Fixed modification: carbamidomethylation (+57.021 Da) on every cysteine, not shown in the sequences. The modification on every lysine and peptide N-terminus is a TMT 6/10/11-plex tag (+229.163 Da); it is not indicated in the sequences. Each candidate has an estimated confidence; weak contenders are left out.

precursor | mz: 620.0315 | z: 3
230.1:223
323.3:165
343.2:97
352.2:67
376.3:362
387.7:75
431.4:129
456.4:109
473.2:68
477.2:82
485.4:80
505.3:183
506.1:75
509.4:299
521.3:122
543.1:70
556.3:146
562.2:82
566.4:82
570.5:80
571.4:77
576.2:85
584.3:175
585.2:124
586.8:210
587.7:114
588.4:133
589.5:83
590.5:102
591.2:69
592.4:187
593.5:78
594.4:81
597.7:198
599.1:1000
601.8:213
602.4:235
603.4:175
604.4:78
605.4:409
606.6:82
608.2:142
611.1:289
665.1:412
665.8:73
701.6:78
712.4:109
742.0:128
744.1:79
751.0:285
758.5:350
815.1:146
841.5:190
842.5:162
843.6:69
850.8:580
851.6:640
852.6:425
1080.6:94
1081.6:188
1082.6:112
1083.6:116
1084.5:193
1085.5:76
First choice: LLQQENEELRK - near certain
Chemical formula: C75[13C]8H142N20[15N]2O25
Explained intensity: 23%
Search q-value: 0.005
Neutral mass: 1857.073 Da
Fragment matches:
230.1:223 <n/a>
323.3:165 <y3(2+)>
343.2:97 <b1>
352.2:67 <n/a>
376.3:362 <y1>
387.7:75 <y4(2+)>
431.4:129 <n/a>
456.4:109 <b2>
473.2:68 <n/a>
477.2:82 <n/a>
485.4:80 <n/a>
505.3:183 <n/a>
506.1:75 <n/a>
509.4:299 <y6(2+)>
521.3:122 <n/a>
543.1:70 <b7(2+)>
556.3:146 <a3>
562.2:82 <n/a>
566.4:82 <b3-18>
570.5:80 <n/a>
571.4:77 <n/a>
576.2:85 <n/a>
584.3:175 <b3>
585.2:124 <n/a>
586.8:210 <n/a>
587.7:114 <n/a>
588.4:133 <n/a>
589.5:83 <n/a>
590.5:102 <n/a>
591.2:69 <n/a>
592.4:187 <n/a>
593.5:78 <n/a>
594.4:81 <n/a>
597.7:198 <n/a>
599.1:1000 <n/a>
601.8:213 <n/a>
602.4:235 <n/a>
603.4:175 <n/a>
604.4:78 <n/a>
605.4:409 <n/a>
606.6:82 <n/a>
608.2:142 <n/a>
611.1:289 <n/a>
665.1:412 <n/a>
665.8:73 <n/a>
701.6:78 <n/a>
712.4:109 <b4>
742.0:128 <b10(2+)>
744.1:79 <n/a>
751.0:285 <n/a>
758.5:350 <y10(2+)>
815.1:146 <n/a>
841.5:190 <b5>
842.5:162 <n/a>
843.6:69 <n/a>
850.8:580 <n/a>
851.6:640 <n/a>
852.6:425 <n/a>
1080.6:94 <n/a>
1081.6:188 <n/a>
1082.6:112 <n/a>
1083.6:116 <n/a>
1084.5:193 <b7>
1085.5:76 <b7+i>

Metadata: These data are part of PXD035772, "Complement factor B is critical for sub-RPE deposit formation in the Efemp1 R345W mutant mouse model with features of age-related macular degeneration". organism=Mus musculus. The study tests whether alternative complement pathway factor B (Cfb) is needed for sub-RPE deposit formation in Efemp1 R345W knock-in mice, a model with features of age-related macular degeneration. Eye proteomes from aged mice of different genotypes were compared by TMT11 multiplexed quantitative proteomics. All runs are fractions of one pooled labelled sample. The protein sample was treated with trypsin for digestion. Instrument used: Orbitrap Fusion Lumos. Fragmentation used: CID. MS2 resolution: low (0.5 m/z tolerance).